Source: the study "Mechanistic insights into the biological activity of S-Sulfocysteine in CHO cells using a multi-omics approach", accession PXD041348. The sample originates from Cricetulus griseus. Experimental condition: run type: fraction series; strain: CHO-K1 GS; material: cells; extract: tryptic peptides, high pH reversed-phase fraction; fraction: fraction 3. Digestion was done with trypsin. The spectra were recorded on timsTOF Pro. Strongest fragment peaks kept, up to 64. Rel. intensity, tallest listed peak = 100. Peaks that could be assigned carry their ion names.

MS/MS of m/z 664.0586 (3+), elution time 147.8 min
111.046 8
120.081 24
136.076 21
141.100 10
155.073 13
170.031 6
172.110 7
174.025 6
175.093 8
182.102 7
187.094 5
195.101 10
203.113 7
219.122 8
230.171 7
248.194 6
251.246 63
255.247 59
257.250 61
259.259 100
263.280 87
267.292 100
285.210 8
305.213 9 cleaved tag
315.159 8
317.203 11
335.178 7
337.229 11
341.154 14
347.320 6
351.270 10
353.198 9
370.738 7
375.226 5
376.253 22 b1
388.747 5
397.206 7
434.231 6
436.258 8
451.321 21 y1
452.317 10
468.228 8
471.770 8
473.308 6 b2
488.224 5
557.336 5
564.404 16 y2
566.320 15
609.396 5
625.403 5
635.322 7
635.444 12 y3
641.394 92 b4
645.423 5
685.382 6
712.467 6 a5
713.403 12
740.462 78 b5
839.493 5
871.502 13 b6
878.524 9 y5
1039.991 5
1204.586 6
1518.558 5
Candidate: [TMTpro]-APPAVMAAVDQALK[TMTpro]
ID confidence: 99%
Modifications: a TMTpro tag on the N-terminus and a TMTpro tag on K14 | Chemical formula: C77[13C]14H154N18[15N]4O24S | Theoretical neutral mass: 1989.1578 Da | Precursor mass error: -1.9 ppm | Matched intensity: 25% | Bonds covered: 9 of 13 | Measured neutral mass: 1989.154 Da